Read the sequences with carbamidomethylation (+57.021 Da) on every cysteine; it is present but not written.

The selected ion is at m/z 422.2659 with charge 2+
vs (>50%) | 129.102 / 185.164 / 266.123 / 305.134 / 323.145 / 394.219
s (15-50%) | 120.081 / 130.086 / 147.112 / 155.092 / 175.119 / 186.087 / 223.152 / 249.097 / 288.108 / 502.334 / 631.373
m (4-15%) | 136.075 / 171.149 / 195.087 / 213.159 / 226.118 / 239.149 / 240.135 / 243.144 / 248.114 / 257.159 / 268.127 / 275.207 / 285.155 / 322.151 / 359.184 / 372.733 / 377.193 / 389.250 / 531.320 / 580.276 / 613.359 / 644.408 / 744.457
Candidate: VLELNKK
Estimated probability: 0.99
Chemical formula: C38H70N10O11; Monoisotopic mass: 842.5226 Da; Explained intensity: 31%; Bond coverage: 6 of 6; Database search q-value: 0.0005; Protein: Tyrosine-protein phosphatase non-receptor type 6 (Ptpn6, P29351); Position in protein: 227-233; Species: Mus musculus; Measured neutral mass: 842.517 Da
Peak annotations:
ion	m/z
y1	147.112
y2	275.207
y3	389.250
y4	502.334
y5	631.373
y6	744.457
y6(2+)	372.733
b2	213.159
y1-18	129.102
y1-17	130.086
y5-18	613.359
a2	185.164

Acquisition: Species sampled: Mus musculus. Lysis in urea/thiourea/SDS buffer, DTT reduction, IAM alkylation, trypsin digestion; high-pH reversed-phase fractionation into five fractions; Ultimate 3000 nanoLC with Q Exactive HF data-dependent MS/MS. Recorded for this sample: material: male germ cells; fraction: fraction 4. Protease for the digest: trypsin. Note that the data were acquired on Q Exactive HF with HCD fragmentation.